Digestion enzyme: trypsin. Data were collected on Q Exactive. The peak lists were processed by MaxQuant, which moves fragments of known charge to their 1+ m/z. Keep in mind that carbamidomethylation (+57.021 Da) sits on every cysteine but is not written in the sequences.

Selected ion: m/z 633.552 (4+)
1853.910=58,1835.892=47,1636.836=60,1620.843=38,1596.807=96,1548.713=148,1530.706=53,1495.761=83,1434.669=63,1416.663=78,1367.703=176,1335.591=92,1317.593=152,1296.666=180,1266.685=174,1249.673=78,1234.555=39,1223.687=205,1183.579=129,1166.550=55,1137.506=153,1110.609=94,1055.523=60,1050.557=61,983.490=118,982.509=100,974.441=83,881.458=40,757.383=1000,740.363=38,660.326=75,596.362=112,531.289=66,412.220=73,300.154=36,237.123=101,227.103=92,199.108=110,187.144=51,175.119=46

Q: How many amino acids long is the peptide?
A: Residue count: 21.

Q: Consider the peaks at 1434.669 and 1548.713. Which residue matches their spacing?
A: The gap amounts to 114.044; the matching residue is asparagine (N) at residue mass 114.043.

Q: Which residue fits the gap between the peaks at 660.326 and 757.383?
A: The residue mass of proline (P) is 97.053, which matches the gap of 97.057.

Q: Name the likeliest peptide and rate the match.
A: DKHMFSIDYPTVNPEPEENLR, probability 99%

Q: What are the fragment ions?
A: 175.12 [y1], 199.11 [int PT], 227.10 [b2-17], 412.22 [int PTVN], 531.29 [y4], 660.33 [y5], 740.36 [y6-17], 757.38 [y6], 974.44 [b8], 983.49 [y8], 1137.51 [b9], 1234.56 [b10], 1317.59 [b11-18], 1335.59 [b11], 1416.66 [b12-18], 1434.67 [b12], 1530.71 [b13-18], 1548.71 [b13]

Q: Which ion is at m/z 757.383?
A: m/z 757.383 is identified as y6, representing the last 6 residues (PEENLR), charge 1+.

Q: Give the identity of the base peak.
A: The signal at m/z 757.383 corresponds to y6, namely the last 6 residues (PEENLR), charge 1+.

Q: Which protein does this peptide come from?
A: Uncharacterized protein (NEMVEDRAFT_v1g247874, A7SX05), residues 179 to 199.